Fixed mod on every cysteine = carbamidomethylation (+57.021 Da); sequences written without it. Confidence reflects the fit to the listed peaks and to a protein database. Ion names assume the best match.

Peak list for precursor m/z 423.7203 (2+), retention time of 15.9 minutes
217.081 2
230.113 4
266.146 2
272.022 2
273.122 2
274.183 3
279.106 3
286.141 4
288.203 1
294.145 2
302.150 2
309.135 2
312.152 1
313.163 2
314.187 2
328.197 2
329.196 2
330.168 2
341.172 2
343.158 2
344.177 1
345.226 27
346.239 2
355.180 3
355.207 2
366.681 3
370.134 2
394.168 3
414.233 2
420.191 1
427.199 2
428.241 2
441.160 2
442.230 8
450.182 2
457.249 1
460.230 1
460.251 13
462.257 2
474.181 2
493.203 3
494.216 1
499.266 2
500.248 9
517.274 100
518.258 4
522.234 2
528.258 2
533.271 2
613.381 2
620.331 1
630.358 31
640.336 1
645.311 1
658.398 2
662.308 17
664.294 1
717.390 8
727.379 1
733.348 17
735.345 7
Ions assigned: y3 +AVR = 345.226, y4 +D = 460.251, y5 +G = 517.274, y6 +L = 630.358, y7 +S = 717.390, b2 +ES = 217.081, b3 +L = 330.168, y3-NH3 = 328.197, y5-H2O = 499.266, y5-NH3 = 500.248, b3-H2O = 312.152, int. LGD = 286.141
Best candidate: ESLGDAVR (near certain)
PTMs: none
Theoretical neutral mass: 845.4243 Da
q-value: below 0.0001
Protein match: PepF, oligoendopeptidase F (pepF, Q57A02)
Protein positions: 515-522
Order not fixed by the main ion series: A6-R8

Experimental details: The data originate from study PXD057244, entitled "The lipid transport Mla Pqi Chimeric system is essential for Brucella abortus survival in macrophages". Sample species: Brucella abortus. Conditions of this sample: material: cell lysate; extract: Strep-tag affinity pull-down of MpcA (MagStrep XT beads). Proteins were subjected to digestion with trypsin. The instrument used was timsTOF Pro.